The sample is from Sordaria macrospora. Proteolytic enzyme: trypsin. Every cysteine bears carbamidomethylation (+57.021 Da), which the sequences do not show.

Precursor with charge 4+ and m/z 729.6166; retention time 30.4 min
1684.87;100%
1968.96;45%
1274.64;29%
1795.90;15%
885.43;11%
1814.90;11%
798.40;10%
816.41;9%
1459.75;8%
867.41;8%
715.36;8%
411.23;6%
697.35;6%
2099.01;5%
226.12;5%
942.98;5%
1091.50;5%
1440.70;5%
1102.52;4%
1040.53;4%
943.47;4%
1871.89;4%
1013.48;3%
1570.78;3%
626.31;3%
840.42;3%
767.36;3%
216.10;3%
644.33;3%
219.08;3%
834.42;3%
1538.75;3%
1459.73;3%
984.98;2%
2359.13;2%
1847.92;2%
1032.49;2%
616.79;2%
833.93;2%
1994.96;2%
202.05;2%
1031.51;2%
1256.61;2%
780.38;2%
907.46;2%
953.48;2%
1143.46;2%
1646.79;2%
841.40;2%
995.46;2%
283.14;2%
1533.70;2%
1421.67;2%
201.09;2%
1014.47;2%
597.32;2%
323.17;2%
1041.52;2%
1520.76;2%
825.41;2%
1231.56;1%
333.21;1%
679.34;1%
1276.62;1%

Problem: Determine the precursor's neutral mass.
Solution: 2914.437 Da, found by subtracting 1.00728 from the m/z and multiplying the difference by 4.

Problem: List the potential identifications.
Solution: TPGTSLSATSQAQ(deam)PQGKPHSINEYTSVK
How sure: highly likely

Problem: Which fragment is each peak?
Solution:
* 333.21 = y3 +SVK
* 597.32 = y5 +YT
* 840.42 = y7 +NE
* 953.48 = y8 +I
* 1040.53 = y9 +S
* 1274.64 = y11 +PH
* 1459.75 = y13 +GK
* 1684.87 = y15 +PQ
* 907.46 = y16++ +Q(deam)
* 942.98 = y17++ +A
* 2359.13 = y22
* 644.33 = b7
* 715.36 = b8 +A
* 816.41 = b9 +T
* 1031.51 = b11 +SQ
* 1102.52 = b12 +A
* 1231.56 = b13 +Q(deam)
* 1256.61 = y11-H2O
* 1570.78 = y14-NH3
* 833.93 = y15-H2O++
* 834.42 = y15-NH3++
* 1795.90 = y16-H2O
* 1041.52 = y19-H2O++
* 626.31 = b7-H2O
* 697.35 = b8-H2O
* 798.40 = b9-H2O
* 885.43 = b10-H2O
* 1013.48 = b11-H2O
* 1014.47 = b11-NH3
* 201.09 = internal AQ(deam)
* 216.10 = internal SQ
* 226.12 = internal PQ
* 283.14 = internal PQG
* 411.23 = internal PQGK

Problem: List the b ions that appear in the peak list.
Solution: b7, b8, b9, b11, b12 and b13.

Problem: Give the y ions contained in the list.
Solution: y3, y5, y7, y8, y9, y11, y13, y15, y16, y17 and y22.

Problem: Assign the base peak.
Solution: Ion: y15. m/z: 1684.87. Corresponds to the last 15 residues (PQGKPHSINEYTSVK), charge 1+.